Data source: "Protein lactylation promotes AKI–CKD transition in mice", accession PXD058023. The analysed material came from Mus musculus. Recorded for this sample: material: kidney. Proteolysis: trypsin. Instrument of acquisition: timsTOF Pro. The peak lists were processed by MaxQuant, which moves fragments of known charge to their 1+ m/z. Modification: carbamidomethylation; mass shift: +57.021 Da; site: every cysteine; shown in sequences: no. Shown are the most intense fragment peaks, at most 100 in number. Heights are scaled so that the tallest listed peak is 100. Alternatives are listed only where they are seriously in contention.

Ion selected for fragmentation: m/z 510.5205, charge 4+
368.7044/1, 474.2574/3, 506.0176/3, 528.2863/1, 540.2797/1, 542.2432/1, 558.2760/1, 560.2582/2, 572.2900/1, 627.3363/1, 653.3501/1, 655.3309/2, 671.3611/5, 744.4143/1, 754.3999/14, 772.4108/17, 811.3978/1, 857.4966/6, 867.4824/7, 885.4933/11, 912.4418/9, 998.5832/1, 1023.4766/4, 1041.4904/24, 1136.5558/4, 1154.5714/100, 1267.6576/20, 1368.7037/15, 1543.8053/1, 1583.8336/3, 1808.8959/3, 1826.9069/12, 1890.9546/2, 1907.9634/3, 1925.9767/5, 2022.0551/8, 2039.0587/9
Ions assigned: 811.3978 [y6], 912.4418 [y7], 1041.4904 [y8], 1154.5714 [y9], 1267.6576 [y10], 1368.7037 [y11], 528.2863 [y12 3+], 1826.9069 [y14], 1925.9767 [y15], 671.3611 [b5], 772.4108 [b6], 885.4933 [b7], 998.5832 [b8], 1023.4766 [y8-H2O], 1136.5558 [y9-H2O], 1808.8959 [y14-H2O], 1907.9634 [y15-H2O], 653.3501 [b5-H2O], 754.3999 [b6-H2O], 867.4824 [b7-H2O], 744.4143 [a6], 857.4966 [a7], 506.0176 [parent-H2O 4+], 2039.0587 [parent], 558.2760 [int(VDEK(+86.04))], 560.2582 [int(DEK(+86.04)T)]
Peptide: LVDEK(+86.04)TILETSFHQHR 90%
Molecular formula: C90H143N25O29
Intensity explained: 92%
Source protein: Cytospin-B (Specc1, Q5SXY1)
Position in protein: 414-429
Species: Mus musculus
Observed mass: 2038.053 Da
Order not fixed by the main ion series: D3-E4, S11-R16